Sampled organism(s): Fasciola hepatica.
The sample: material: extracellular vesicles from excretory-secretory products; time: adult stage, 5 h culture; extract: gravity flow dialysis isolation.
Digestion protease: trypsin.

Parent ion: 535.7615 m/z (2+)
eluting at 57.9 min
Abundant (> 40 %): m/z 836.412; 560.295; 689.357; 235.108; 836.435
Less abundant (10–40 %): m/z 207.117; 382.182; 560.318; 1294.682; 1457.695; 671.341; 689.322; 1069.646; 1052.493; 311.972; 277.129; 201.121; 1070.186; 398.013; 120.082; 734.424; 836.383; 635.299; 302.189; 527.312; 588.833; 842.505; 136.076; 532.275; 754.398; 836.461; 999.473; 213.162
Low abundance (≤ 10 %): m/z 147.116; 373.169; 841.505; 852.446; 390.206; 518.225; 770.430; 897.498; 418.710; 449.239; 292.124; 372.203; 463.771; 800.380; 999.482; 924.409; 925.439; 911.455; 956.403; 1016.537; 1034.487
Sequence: AYFEGLQDK, near certain
Monoisotopic mass: 1069.5080 Da; Backbone bonds with an ion: 6 of 8; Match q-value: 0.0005
What each peak is:
imm. F: 120.08
imm. Y: 136.08
y1: 147.12
b2: 235.11
y3-NH3: 373.17
b3: 382.18
y3: 390.21
y7^2: 418.71
y5: 560.30
y6-H2O: 671.34
y6: 689.36
y7: 836.41
b8: 924.41
y8: 999.48